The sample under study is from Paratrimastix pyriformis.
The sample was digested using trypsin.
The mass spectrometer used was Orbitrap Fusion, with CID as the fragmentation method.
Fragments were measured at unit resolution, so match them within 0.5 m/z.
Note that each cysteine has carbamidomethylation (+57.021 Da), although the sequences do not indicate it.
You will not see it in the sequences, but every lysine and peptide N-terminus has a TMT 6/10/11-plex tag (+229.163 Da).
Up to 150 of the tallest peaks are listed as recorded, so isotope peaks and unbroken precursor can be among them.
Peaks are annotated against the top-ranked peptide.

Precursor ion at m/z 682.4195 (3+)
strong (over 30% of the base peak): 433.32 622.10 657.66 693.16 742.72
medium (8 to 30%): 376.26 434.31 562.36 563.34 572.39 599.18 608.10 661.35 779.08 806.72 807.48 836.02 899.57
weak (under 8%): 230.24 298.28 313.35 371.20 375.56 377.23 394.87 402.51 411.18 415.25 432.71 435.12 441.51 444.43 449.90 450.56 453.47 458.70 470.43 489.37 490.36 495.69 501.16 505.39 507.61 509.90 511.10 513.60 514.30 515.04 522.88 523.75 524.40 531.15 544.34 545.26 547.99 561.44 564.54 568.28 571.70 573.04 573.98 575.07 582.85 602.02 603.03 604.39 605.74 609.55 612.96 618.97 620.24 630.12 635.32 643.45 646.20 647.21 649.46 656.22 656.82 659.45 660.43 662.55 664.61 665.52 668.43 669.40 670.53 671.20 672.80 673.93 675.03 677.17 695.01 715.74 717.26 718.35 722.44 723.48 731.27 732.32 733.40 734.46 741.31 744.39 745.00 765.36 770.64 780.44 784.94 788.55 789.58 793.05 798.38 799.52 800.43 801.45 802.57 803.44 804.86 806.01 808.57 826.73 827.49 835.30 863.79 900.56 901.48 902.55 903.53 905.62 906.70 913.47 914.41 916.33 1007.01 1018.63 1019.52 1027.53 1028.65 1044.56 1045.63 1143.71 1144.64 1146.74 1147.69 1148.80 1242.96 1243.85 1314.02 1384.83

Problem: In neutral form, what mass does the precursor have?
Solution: In daltons, 2044.237, from (m/z − 1.00728) × 3.

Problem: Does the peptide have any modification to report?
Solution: Modifications to report: none.

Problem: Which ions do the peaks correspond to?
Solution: [(376.26, "y1 +K"), (489.37, "y2 +L"), (899.57, "y6"), (671.20, "y10^2"), (806.72, "b5"), (905.62, "b6 +V"), (1018.63, "b7 +I"), (509.90, "b7^2"), (1146.74, "b8 +Q"), (1243.85, "b9 +P"), (622.10, "b9^2"), (657.66, "b10^2 +A"), (722.44, "b11^2 +E"), (779.08, "b12^2 +L"), (788.55, "b5-H2O"), (377.23, "y1 isotope"), (490.36, "y2 isotope"), (789.58, "b5-H2O isotope"), (900.56, "y6 isotope"), (906.70, "b6 isotope"), (1019.52, "b7 isotope")]

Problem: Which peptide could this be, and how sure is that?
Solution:
- QFSLTVIQPAELLK [99%]

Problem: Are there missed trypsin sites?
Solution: It has none.